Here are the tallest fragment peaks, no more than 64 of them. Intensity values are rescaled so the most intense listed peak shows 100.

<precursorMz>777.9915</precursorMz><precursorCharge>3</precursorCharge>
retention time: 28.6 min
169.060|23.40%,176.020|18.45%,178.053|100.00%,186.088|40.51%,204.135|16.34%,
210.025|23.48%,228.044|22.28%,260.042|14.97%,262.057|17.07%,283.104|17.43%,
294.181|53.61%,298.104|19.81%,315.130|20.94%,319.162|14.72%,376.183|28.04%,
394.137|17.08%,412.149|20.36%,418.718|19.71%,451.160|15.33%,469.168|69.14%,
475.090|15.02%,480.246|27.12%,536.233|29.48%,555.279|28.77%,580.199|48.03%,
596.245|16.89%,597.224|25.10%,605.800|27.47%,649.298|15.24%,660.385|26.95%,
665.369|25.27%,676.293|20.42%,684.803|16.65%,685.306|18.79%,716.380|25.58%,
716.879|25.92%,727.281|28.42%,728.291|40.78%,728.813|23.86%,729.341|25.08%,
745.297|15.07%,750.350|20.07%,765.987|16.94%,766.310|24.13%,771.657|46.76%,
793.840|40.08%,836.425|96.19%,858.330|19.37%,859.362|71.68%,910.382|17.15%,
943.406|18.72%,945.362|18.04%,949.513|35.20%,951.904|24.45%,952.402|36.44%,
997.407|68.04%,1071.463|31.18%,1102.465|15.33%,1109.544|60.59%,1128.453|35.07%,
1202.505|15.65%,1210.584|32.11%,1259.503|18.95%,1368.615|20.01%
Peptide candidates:
1. (-17.03)-QGENGQMM(+15.99)SC(+57.02)TC(+57.02)LGNGKGEFK (0.60)
2. (-17.03)-QGENGQM(+15.99)MSC(+57.02)TC(+57.02)LGNGKGEFK (0.30)
The fragments leave the site open.
Protein: Fibronectin (FN1, P02751)
Residues: 2358-2378
Species: Homo sapiens
Observed mass: 2330.953 Da
Explained peaks for the first candidate: b2 169.060 | internal GQ 186.088 | y2 294.181 | b3 298.104 | b4-H2O 394.137 | b4 412.149 | y8 2+ 418.718 | b5-H2O 451.160 | b5 469.168 | y4 480.246 | y10 2+ 555.279 | b6-NH3 580.199 | b6 597.224 | y11 2+ 605.800 | y6 665.369 | y13 2+ 729.341 | y14-H2O 2+ 793.840 | y8 836.425 | y15-H2O 2+ 859.362 | y9 949.513 | y17-H2O 2+ 951.904 | y17-NH3 2+ 952.402 | y20-NH3 2+ 1102.465 | y10 1109.544 | y11 1210.584

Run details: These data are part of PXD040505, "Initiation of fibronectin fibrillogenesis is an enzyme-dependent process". organism=Homo sapiens. The digestion used trypsin. Precursor fragmentation: HCD.